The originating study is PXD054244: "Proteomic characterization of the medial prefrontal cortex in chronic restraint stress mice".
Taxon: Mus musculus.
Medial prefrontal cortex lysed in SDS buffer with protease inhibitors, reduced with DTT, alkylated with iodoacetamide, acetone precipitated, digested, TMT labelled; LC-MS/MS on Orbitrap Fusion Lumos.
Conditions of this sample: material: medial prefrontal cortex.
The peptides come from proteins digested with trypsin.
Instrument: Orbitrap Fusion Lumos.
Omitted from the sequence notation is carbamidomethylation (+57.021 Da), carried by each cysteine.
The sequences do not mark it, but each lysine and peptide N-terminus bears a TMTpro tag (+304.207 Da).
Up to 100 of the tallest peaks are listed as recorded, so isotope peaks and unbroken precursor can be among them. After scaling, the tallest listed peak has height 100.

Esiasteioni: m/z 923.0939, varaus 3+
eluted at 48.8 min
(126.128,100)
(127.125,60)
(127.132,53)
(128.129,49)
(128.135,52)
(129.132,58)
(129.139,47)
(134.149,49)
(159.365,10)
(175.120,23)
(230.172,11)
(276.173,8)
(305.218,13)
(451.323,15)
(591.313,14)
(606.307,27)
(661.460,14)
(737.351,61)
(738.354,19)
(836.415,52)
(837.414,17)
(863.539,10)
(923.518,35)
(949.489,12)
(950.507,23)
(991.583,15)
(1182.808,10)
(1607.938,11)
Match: DGEMVLLDGGCESSCYVSDITR
Match confidence: 90%
Modifications: only the fixed ones
Precursor error: +4.6 ppm
Explained intensity: 82%
Cleavages seen: 7 of 21
Organism: Mus musculus
Stretches of unproven order: D1-E3, L7-V17, S18-I20
Fragment ions: [(126.128, "reporter ion"), (737.351, "b4"), (127.125, "reporter ion"), (129.132, "reporter ion"), (127.132, "reporter ion"), (128.135, "reporter ion"), (836.415, "b5"), (128.129, "reporter ion"), (134.149, "reporter ion"), (129.139, "reporter ion"), (606.307, "b3"), (175.120, "y1"), (738.354, "b4 M+1"), (837.414, "b5 M+1"), (591.313, "y5"), (305.218, "cleaved tag"), (949.489, "b6"), (276.173, "y2")]